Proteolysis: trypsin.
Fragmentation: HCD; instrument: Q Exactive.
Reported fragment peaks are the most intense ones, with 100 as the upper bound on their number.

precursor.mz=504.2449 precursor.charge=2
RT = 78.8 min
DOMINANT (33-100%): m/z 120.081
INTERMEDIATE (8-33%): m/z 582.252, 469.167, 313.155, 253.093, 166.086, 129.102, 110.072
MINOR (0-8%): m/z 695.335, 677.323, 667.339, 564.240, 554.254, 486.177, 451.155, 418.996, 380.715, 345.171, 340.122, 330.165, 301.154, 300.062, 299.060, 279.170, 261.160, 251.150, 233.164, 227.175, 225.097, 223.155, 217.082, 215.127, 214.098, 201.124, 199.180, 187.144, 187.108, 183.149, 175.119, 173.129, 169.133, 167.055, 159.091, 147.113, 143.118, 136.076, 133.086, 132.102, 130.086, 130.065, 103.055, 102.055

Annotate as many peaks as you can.
102.055 is Imm-E; 110.072 is Imm-H; 120.081 is Imm-F; 166.086 is y1; 199.180 is int(LL-CO); 217.082 is int(SE); 225.097 is a2; 227.175 is int(LL); 233.164 is int(LF-CO); 253.093 is b2; 261.160 is int(LF); 313.155 is y2; 330.165 is int(SEL); 340.122 is b3; 451.155 is b4-H2O; 469.167 is b4; 554.254 is a5; 564.240 is b5-H2O; 582.252 is b5; 667.339 is a6; 677.323 is b6-H2O; 695.335 is b6

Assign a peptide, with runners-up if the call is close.
1. DHSELLFF [0.99]

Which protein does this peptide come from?
DNA replication licensing factor Mcm2 (Mcm2, P49735), residues 804 to 811.

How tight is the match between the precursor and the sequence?
The calculated value is m/z 504.2453, and the resulting error is -0.7 ppm.

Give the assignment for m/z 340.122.
Ion: b3. m/z: 340.122. Corresponds to the first 3 residues (DHS), charge 1+.

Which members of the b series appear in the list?
b2, b3, b4, b5 and b6.